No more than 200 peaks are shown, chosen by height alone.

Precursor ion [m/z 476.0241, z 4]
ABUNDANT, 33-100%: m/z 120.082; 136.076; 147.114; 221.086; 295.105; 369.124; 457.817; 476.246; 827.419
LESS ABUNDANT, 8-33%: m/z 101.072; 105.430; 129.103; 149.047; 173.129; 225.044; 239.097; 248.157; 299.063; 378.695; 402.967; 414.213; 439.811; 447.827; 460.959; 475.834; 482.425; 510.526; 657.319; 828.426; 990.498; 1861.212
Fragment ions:
- 147.114: y1
- 248.157: y2
- 657.319: b5
- 378.695: b6²⁺
- 827.419: b7
- 414.213: b7²⁺
- 990.498: b8
- 129.103: y1-H2O
- 101.072: Imm-Q
- 120.082: Imm-F
- 136.076: Imm-Y
- 828.426: b7 13C
Best candidate: RHSEFVAYPIQLLVTK
Estimated probability: 90%
PTMs: none | Chemical formula: C89H141N23O23 | Monoisotopic mass: 1900.0571 Da | Matched intensity: 45% | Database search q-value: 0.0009 | Protein match: ATP-dependent molecular chaperone HSC82 (HSC82, P15108) | Position in protein: 196-211 | Organism: Saccharomyces cerevisiae | Neutral mass: 1900.067 Da

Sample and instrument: Sampled organism(s): Saccharomyces cerevisiae. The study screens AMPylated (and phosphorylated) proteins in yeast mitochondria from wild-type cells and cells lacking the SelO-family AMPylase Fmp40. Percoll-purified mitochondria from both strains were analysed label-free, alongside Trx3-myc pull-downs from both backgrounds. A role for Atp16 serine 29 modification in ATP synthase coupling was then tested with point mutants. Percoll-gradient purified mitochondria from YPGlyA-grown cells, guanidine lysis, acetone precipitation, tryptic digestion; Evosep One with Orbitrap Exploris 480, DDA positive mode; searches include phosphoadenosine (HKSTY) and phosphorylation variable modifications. Conditions of this sample: material: mitochondria; genotype: wild type; method: Orbitrap Exploris 480, DDA positive mode. Cleavage enzyme: trypsin. Spectra were acquired by HCD fragmentation.